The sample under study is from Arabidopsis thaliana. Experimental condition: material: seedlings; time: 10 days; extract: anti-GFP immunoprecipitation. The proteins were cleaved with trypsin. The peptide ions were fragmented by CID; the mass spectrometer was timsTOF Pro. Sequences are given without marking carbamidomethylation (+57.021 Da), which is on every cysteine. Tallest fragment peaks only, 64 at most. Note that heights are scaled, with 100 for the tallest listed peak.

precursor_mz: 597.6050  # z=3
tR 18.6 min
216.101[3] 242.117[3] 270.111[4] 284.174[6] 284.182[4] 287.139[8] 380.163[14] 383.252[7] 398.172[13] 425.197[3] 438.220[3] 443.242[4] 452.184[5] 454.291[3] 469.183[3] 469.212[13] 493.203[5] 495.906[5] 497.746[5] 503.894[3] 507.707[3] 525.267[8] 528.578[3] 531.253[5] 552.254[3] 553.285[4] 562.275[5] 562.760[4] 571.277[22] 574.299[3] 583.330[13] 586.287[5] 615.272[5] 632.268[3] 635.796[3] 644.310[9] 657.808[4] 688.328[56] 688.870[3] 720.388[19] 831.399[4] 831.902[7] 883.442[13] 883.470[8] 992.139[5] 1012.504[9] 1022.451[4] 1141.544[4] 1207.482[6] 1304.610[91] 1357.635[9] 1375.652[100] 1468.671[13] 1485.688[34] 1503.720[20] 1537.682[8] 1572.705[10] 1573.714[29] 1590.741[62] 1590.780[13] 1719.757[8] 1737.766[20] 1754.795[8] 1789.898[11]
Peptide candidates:
- EASQAYEEYHEAVHK | firm, 99%
Mass error: +1.4 ppm; Matched intensity: 69%; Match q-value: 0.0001; Precursor neutral mass: 1789.793 Da; Order taken from the database: E8-Y9, E11-V13, H14-K15
Peak identities:
int. SQ 216.101
b3-H2O 270.111
y2 284.174
int. ASQ 287.139
b4-H2O 398.172
b5-H2O 469.212
int. AYEE 493.203
y8-H2O++ 497.746
y9-H2O++ 562.275
y9-NH3++ 562.760
y9++ 571.277
y5 583.330
y11++ 688.328
y6 720.388
y14++ 831.399
y14++ M+1 831.902
y8 1012.504
y9 1141.544
y10 1304.610
y11-H2O 1357.635
y11 1375.652
y12-H2O 1485.688
y12 1503.720
y13-NH3 1573.714
y13 1590.741